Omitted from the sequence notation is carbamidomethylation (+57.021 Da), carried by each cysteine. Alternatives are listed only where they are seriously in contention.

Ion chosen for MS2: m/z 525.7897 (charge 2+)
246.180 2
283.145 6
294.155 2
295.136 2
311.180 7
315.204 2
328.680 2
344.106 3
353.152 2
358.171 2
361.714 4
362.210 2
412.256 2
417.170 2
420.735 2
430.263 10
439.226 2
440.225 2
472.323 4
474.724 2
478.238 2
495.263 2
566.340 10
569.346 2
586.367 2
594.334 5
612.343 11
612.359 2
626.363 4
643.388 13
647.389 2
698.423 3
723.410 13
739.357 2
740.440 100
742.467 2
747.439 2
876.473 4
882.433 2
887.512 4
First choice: YFPGRPSVK (0.99)
Molecular formula: C50H75N13O12; Share of listed intensity explained: 72%; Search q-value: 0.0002; Measured neutral mass: 1049.565 Da; Order not fixed by the main ion series: P6-S7, V8-K9
Fragment ions: 246.180 is y2 | 283.145 is a2 | 311.180 is PGR internal | 315.204 is y3-H2O | 361.714 is y7-H2O(2+) | 362.210 is y7-NH3(2+) | 412.256 is y4-H2O | 430.263 is y4 | 569.346 is y5-NH3 | 586.367 is y5 | 594.334 is PGRPSV internal | 626.363 is y6-NH3 | 643.388 is y6 | 723.410 is y7-NH3 | 740.440 is y7 | 887.512 is y8

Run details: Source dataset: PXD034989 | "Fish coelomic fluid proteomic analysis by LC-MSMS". The digesting enzyme was trypsin. Which instrument? timsTOF Pro.